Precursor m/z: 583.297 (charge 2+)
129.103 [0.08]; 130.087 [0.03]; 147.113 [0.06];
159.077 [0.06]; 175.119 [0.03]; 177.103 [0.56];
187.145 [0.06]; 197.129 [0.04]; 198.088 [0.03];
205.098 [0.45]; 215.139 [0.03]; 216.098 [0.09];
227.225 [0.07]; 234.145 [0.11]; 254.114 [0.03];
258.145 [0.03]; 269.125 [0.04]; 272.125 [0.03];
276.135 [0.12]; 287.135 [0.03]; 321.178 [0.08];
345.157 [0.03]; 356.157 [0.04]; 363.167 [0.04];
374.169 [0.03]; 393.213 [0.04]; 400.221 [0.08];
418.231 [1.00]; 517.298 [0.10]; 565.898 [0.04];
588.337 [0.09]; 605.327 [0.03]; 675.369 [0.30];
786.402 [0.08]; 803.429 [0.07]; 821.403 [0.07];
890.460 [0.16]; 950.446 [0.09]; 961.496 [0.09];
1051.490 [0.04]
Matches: {"GFASQSAVPSSK": "very strong"}
Molecular formula: C50H80N14O18; Monoisotopic mass: 1164.5775 Da; Bonds covered: 10 of 11; Measured neutral mass: 1164.579 Da
Annotation:
129.103 [0.08] y1-H2O; 130.087 [0.03] y1-NH3; 147.113 [0.06] y1;
159.077 [0.06] AS internal; 175.119 [0.03] unassigned; 177.103 [0.56] a2;
187.145 [0.06] unassigned; 197.129 [0.04] VP internal; 198.088 [0.03] SQ-H2O internal;
205.098 [0.45] b2; 215.139 [0.03] unassigned; 216.098 [0.09] SQ internal;
227.225 [0.07] unassigned; 234.145 [0.11] y2; 254.114 [0.03] PSS-H2O internal;
258.145 [0.03] SAV internal; 269.125 [0.04] ASQ-H2O internal; 272.125 [0.03] PSS internal;
276.135 [0.12] b3; 287.135 [0.03] ASQ internal; 321.178 [0.08] y3;
345.157 [0.03] b4-H2O; 356.157 [0.04] unassigned; 363.167 [0.04] b4;
374.169 [0.03] ASQS internal; 393.213 [0.04] y8-H2O 2+; 400.221 [0.08] y4-H2O;
418.231 [1.00] y4; 517.298 [0.10] y5; 565.898 [0.04] unassigned;
588.337 [0.09] y6; 605.327 [0.03] unassigned; 675.369 [0.30] y7;
786.402 [0.08] y8-NH3; 803.429 [0.07] y8; 821.403 [0.07] unassigned;
890.460 [0.16] y9; 950.446 [0.09] unassigned; 961.496 [0.09] y10;
1051.490 [0.04] unassigned

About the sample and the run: Sample from Danio rerio. Anti-GFP agarose immunoprecipitation from oocyte or embryo lysates, on-bead tryptic digestion; nanoLC (PepMap C18, 120 min gradient) on Orbitrap Exploris 480 or Orbitrap Eclipse with FAIMS, data-dependent acquisition. Digestion of the proteins employed trypsin. Fragmentation technique: HCD.